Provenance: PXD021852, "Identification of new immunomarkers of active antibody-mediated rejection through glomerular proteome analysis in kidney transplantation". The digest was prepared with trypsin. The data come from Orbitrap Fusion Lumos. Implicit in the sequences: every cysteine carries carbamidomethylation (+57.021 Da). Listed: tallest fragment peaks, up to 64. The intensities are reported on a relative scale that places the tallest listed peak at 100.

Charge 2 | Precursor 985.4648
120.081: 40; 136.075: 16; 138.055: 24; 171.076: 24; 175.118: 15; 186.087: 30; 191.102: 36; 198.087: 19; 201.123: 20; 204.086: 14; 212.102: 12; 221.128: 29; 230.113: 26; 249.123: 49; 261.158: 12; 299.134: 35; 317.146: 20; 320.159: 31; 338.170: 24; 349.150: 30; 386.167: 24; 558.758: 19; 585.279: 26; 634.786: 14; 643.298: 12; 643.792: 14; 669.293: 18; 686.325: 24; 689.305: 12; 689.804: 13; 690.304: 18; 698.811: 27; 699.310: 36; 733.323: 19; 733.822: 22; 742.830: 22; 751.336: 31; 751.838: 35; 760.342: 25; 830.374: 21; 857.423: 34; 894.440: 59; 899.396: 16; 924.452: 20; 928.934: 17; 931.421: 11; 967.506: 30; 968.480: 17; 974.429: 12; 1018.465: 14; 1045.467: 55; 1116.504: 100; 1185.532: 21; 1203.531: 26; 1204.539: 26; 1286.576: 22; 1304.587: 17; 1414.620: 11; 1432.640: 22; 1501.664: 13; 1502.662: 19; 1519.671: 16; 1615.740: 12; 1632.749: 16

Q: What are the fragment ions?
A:
191.102 y(2)
338.170 y(3)
186.087 b(2)
349.150 b(3)
585.279 b(5)
686.325 b(6)
830.374 b(8)
974.429 b(10)
1045.467 b(11)
1116.504 b(12)
558.758 b(12)^2
1203.531 b(13)
1304.587 b(14)
1432.640 b(15)
1519.671 b(16)
760.342 b(16)^2
1632.749 b(17)
320.159 y(3)-18
669.293 b(6)-17
899.396 b(9)-18
1185.532 b(13)-18
1286.576 b(14)-18
643.792 b(14)-18^2
1414.620 b(15)-18
1501.664 b(16)-18
751.336 b(16)-18^2
1615.740 b(17)-17
201.123 int(SL)
212.102 int(TQ-18)
221.128 int(FT-28)
230.113 int(TQ)
249.123 int(FT)
261.158 int(LF)
299.134 int(STQ-18)
317.146 int(STQ)
120.081 imm(F)
136.075 imm(Y)
751.838 b(16)-18^2 13C
1204.539 b(13) 13C
1502.662 b(16)-18 13C

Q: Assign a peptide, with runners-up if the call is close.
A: {"GQYVHTGSSGAASTQSLFTA": "99%"}

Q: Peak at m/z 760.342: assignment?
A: m/z 760.342 is identified as b(16)^2, representing the first 16 residues (GQYVHTGSSGAASTQS), charge 2+.

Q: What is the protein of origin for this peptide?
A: Fructose-bisphosphate aldolase B (ALDOB, P05062), residues 341 to 360.

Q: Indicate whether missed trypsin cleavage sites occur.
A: The peptide contains none.

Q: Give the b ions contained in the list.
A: b2, b3, b5, b6, b8, b10, b11, b12, b13, b14, b15, b16 and b17.